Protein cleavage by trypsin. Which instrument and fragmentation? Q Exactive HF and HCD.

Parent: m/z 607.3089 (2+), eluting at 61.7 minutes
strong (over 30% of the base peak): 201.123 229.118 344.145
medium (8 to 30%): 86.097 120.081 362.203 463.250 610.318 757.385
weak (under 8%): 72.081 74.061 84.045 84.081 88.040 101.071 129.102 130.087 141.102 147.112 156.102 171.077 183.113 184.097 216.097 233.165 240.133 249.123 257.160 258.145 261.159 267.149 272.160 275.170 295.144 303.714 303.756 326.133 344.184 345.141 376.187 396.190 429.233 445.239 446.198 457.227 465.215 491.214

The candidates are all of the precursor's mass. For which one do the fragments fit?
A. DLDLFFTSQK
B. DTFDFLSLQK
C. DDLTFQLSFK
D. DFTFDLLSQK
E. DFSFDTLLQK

A
Matching the b and y ions to the spectrum gives 9 for A, 2 for B, 2 for C, 3 for D and 2 for E.

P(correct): 99%
Interpreted peaks:
74.061,immonium T
84.045,immonium Q-17
84.081,immonium K-17
86.097,immonium L/I
88.040,a1
101.071,immonium Q
120.081,immonium F
129.102,y1-18
130.087,y1-17
147.112,y1
201.123,a2
216.097,internal SQ
229.118,b2
233.165,internal LF-28
249.123,internal FT
257.160,y2-18
258.145,y2-17
261.159,internal LF
267.149,internal FF-28
275.170,y2
295.144,internal FF
326.133,b3-18
344.145,b3
362.203,y3
376.187,internal DLF
396.190,internal FFT
429.233,a4
445.239,y4-18
457.227,b4
463.250,y4
610.318,y5
757.385,y6